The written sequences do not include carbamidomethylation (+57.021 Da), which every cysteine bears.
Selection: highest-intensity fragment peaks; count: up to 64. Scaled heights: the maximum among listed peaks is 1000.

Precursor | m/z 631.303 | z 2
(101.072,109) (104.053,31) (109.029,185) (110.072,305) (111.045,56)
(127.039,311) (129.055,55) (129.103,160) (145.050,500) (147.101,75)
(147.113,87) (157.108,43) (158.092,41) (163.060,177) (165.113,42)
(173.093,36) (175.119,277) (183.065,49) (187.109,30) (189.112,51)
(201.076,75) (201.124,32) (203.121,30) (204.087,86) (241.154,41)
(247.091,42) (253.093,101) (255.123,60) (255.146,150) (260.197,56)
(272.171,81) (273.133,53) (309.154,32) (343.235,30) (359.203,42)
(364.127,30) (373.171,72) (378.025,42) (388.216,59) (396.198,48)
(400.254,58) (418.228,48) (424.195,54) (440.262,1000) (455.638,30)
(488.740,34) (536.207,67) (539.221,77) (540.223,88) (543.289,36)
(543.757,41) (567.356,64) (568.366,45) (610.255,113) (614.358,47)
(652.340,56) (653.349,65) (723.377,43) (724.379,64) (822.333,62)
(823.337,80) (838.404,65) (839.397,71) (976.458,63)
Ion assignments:
y1 +R	175.119
y2 +P	272.171
y4 +PA	440.262
y6 +PD	652.340
y7 +A	723.377
y8 +D	838.404
b4	424.195
b5 +D	539.221
b6 +A	610.255
b8 +PD	822.333
y1-H2O	157.108
y1-NH3	158.092
y2-NH3	255.146
a4	396.198
immonium Q	101.072
immonium H	110.072
First choice: ASQHDAPDPAPR
Assignment confidence: 99%
Other candidates: none close
PTMs: none
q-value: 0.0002
From protein: Uncharacterized protein (CHLRE_01g009850v5, A0A2K3E5B7)

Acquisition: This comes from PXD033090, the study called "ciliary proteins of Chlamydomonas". Sample origin: Chlamydomonas reinhardtii. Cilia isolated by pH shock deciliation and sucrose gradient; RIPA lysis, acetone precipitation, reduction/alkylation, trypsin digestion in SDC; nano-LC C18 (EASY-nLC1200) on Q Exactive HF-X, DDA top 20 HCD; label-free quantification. Conditions of this sample: strain: 21gr (CC-1690, mt+); genotype: wild type; material: cilia. The protease here was trypsin. Fragmentation: HCD.